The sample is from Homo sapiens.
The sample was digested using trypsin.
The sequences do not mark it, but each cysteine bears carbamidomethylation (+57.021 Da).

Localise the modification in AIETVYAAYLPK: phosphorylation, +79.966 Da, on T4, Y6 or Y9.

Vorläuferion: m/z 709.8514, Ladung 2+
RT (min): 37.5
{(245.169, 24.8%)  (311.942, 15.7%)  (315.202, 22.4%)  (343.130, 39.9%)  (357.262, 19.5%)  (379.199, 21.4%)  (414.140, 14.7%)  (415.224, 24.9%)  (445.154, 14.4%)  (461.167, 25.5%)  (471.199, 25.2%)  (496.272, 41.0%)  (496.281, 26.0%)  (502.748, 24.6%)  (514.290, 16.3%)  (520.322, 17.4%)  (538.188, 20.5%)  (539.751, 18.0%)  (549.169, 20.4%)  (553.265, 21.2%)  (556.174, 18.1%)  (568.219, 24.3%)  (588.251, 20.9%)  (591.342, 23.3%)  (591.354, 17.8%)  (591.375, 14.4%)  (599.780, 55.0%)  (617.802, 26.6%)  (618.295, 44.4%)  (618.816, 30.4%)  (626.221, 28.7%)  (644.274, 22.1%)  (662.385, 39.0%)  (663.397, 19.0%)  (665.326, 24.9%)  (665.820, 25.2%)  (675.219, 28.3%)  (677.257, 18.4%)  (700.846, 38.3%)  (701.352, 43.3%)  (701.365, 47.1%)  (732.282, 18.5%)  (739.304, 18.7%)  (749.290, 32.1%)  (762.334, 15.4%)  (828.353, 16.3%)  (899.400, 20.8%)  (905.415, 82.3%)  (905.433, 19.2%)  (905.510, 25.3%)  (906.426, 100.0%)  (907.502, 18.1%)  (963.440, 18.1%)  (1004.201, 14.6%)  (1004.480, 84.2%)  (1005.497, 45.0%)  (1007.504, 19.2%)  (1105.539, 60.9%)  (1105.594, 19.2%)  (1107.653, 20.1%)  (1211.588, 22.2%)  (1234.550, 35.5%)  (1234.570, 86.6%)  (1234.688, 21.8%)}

Y6 bears the modification, and the peptide is AIETVY[Phospho]AAYLPK. Supporting ion data: b4 at 415.224, y7 at 905.415 and y8 at 1004.480. Fit: Y6, not T4. y5 at 591.354, y6 at 662.385 and b8 at 899.400: consistent with Y6, not with Y9.

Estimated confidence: 99%
Fragment matches: 415.224 -> b4, 496.281 -> b5-H2O, 502.748 -> y8++, 514.290 -> b5, 520.322 -> y4, 553.265 -> y9++, 591.354 -> y5, 617.802 -> y10++, 662.385 -> y6, 665.326 -> y11-H2O++, 665.820 -> y11-NH3++, 700.846 -> precursor-H2O++, 701.352 -> precursor-NH3++, 739.304 -> b6-H2O, 828.353 -> b7, 899.400 -> b8, 905.415 -> y7, 1004.480 -> y8, 1105.539 -> y9, 1234.570 -> y10